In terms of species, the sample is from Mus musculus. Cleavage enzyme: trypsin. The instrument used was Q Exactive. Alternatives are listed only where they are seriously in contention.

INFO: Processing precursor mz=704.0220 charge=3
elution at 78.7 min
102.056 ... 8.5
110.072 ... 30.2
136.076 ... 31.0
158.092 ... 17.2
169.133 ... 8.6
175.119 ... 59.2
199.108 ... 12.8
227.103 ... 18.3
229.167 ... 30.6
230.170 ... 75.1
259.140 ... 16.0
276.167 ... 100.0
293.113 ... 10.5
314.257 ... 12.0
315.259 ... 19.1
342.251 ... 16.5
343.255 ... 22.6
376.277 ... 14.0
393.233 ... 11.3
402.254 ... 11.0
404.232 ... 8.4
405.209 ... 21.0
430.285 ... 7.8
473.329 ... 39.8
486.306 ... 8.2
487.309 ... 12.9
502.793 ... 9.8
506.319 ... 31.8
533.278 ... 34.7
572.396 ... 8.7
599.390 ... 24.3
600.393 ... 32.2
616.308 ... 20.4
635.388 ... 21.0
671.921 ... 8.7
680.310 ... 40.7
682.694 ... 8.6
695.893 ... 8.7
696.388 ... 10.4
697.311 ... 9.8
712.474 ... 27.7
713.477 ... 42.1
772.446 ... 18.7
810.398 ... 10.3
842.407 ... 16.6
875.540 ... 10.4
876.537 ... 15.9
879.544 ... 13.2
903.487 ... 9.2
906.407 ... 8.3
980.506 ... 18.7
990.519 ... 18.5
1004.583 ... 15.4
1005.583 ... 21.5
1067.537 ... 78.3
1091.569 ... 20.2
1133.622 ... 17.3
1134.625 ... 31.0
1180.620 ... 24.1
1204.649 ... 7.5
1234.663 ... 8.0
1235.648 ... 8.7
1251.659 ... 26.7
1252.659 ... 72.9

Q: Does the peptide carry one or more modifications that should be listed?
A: Yes, this peptide carries a TMT 6/10/11-plex tag on the N-terminus and oxidation on M4.

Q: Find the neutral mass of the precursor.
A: Result 2109.044 Da; calc: (m/z − 1.00728) × 3.

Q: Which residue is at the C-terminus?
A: Arginine, R.

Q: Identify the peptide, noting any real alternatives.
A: (tmt)-SSEM(ox)PELTSMHTLFVR
P(correct): 99%
Could also be: -

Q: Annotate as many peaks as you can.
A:
- intact tag, 230.170
- y1, 175.119
- b4, 680.310
- b3, 533.278
- H immonium, 110.072
- y5, 635.388
- y9, 1091.569
- y6, 772.446
- y8, 990.519
- y1-NH3, 158.092
- b6-CH4SO, 842.407
- y7, 903.487
- E immonium, 102.056
- b2, 404.232
- b6, 906.407
- y10, 1204.649

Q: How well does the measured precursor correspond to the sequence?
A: Taking 704.0219 as the calculated m/z, the error equals +0.2 ppm.

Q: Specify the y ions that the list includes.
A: y1, y5, y6, y7, y8, y9 and y10.

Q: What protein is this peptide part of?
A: Myeloperoxidase (Mpo, P11247), residues 380 to 395.

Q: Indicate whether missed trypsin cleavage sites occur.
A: None.